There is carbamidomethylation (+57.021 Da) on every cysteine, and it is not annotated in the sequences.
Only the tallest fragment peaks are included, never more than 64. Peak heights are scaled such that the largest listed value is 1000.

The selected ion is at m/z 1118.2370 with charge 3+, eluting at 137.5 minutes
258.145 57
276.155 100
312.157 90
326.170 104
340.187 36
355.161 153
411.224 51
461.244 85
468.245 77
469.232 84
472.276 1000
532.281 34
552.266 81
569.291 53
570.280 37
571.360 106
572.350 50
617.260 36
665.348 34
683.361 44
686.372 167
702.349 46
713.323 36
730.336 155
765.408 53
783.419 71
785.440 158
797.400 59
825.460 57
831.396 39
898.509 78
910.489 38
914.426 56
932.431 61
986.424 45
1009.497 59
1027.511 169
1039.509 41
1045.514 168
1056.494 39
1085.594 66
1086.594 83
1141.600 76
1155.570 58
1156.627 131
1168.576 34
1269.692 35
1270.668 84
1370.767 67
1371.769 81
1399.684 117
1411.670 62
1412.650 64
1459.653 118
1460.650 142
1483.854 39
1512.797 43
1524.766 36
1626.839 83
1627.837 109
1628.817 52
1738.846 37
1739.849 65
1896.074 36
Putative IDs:
1. ATMESHLDTPYNVPDVVITIANNDIDLIIR, 60%
Peak identities:
y9: 1085.594
y10 +A: 1156.627
y11 +I: 1269.692
y12 +T: 1370.767
y13 +I: 1483.854
b9: 986.424
b13: 1459.653
b13^2+: 730.336
b26-17^2+: 1411.670
b28-17^2+: 1524.766
y9 iso1: 1086.594
y12 iso1: 1371.769
b13 iso1: 1460.650

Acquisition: Species of origin: Cricetulus griseus. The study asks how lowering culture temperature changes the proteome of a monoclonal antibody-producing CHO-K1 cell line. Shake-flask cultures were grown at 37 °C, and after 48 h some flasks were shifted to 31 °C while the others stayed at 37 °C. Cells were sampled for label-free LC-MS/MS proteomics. Recorded for this sample: strain: CHO-K1 (monoclonal antibody producing); material: cells; medium: SFM-II; treatment: 37 °C (no shift). Cleavage enzyme: trypsin. Measured on Orbitrap Eclipse (HCD).